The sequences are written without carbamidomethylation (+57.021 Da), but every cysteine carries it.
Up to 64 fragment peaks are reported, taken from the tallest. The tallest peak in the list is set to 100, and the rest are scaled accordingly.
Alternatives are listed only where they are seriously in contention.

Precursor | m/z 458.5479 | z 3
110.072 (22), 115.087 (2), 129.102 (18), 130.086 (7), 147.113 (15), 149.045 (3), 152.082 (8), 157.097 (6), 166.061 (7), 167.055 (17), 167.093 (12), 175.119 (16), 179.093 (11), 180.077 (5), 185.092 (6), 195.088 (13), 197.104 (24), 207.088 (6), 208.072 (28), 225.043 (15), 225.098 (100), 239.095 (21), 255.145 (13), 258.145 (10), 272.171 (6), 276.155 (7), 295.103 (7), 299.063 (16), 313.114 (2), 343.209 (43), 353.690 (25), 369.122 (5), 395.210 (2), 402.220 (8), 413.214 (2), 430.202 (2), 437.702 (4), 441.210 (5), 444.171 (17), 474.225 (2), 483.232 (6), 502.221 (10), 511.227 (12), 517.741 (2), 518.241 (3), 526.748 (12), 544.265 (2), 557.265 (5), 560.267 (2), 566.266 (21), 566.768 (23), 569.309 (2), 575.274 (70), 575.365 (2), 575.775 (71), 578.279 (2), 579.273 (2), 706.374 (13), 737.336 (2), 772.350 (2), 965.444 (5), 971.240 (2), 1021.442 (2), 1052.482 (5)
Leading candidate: SHPSSGDHRHEK
Match confidence: 99%
Close rivals: none
Share of listed intensity explained: 61%
Bond coverage: 8 of 11
Protein: WW domain-containing adapter protein with coiled-coil (WAC, Q9BTA9)
Location: 34-45
Protein's organism: Homo sapiens
Measured neutral mass: 1372.622 Da
Stretches of unproven order: S1-H2, S5-D7
Ions assigned: b(2) at 225.098 | y(10)^2 M+1 at 575.775 | y(10)^2 at 575.274 | y(5)^2 at 353.690 | a(2) at 197.104 | y(10)-H2O^2 M+1 at 566.768 | H immonium at 110.072 | y(10)-H2O^2 at 566.266 | y(1)-H2O at 129.102 | int PSSGD at 444.171 | y(1) at 147.113 | y(5) at 706.374 | y(9)^2 at 526.748 | y(2)-H2O at 258.145 | y(1)-NH3 at 130.086 | y(2) at 276.155 | int PS at 185.092 | b(2)-H2O at 207.088 | int PS-CO at 157.097 | y(8)^2 at 483.232 | y(9) at 1052.482 | y(8) at 965.444 | y(9)-H2O^2 M+1 at 518.241 | y(8)-H2O^2 at 474.225 | y(3) at 413.214 | y(9)-H2O^2 at 517.741 | y(4) at 569.309 | int HRHE at 560.267

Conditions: Sample from Homo sapiens. Conditions of this sample: material: cell line; strain: A2780. The sample was digested using trypsin. The experiment used HCD for fragmentation.